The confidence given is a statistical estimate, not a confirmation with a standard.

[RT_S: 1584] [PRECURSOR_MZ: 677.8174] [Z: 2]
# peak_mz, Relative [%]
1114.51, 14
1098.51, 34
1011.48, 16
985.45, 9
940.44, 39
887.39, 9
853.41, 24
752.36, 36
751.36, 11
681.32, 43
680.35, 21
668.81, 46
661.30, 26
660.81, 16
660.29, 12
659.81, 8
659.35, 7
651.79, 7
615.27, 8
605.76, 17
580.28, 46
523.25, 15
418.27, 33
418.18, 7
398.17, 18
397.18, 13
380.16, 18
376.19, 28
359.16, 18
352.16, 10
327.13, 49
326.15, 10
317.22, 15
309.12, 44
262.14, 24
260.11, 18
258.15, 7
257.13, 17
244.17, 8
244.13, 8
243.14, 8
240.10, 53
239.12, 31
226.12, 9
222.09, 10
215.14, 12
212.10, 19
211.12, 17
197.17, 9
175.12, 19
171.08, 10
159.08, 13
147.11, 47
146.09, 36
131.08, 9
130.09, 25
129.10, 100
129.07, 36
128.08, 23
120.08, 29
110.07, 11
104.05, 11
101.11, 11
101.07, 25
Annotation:
147.11 y1 +K
262.14 y2 +D
376.19 y3 +N
523.25 y4 +F
580.28 y5 +G
681.32 y6 +T
752.36 y7 +A
853.41 y8 +T
940.44 y9 +S
1011.48 y10 +A
1098.51 y11 +S
257.13 b2 +QQ
129.10 y1-H2O
130.09 y1-NH3
244.13 y2-H2O
359.16 y3-NH3
239.12 b2-H2O
240.10 b2-NH3
326.15 b3-H2O
327.13 b3-NH3
397.18 b4-H2O
398.17 b4-NH3
101.07 a1
668.81 p-H2O 2+
131.08 int SA-CO
159.08 int SA
101.11 K immonium
120.08 F immonium
Matches:
1. QQSASTATGFNDK, probability 0.99
Mods: none; Chemical formula: C55H87N17O23; Precursor error: +3.1 ppm; Bond coverage: 11 of 12; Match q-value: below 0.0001; Source protein: S-adenosylmethionine permease GAP4 (GAP4, Q59WB3); Location: 11-23; Organism: Candida albicans; Neutral mass: 1353.620 Da; Residues the ladder does not order: none

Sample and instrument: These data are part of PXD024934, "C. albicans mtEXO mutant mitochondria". The sample was taken from Candida albicans. Experimental condition: material: isolated mitochondria; extract: FASP trypsin digest. Enzymatic digestion was performed using trypsin. The instrument in this experiment was LTQ Orbitrap Elite; ions were fragmented by HCD.